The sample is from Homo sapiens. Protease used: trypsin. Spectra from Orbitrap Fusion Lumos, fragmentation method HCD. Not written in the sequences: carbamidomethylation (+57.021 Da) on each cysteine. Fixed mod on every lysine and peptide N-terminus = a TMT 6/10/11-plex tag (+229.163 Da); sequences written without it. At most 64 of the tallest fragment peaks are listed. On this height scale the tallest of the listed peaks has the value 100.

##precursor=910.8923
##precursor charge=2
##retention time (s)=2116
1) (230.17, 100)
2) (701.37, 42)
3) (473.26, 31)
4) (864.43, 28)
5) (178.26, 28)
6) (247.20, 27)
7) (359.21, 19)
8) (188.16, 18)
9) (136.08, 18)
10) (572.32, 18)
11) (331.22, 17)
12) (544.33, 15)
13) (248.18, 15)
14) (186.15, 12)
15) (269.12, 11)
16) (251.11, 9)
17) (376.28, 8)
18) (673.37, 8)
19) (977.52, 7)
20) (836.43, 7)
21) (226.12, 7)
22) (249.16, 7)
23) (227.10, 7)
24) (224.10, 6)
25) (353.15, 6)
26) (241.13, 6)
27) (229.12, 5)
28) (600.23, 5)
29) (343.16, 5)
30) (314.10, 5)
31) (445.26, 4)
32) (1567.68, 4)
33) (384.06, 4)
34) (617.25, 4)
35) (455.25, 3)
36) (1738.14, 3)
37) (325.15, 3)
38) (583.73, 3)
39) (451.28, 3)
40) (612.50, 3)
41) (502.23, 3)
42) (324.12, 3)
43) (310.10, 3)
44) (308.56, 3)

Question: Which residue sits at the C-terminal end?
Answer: That is aspartate (D).

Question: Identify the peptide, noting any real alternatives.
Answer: ENVEYIEREES(+79.97)D
P(correct): 99%
Alternatives: -

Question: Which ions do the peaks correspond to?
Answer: 230.17 tag ion; 701.37 b4+; 473.26 b2+; 864.43 b5+; 359.21 b1+; 136.08 Y immonium; 572.32 b3+; 331.22 a1+; 544.33 a3+; 673.37 a4+; 977.52 b6+; 836.43 a5+; 343.16 internal NVE; 445.26 a2+; 617.25 y5-H3PO4+; 455.25 b2-H2O+; 325.15 internal NVE-H2O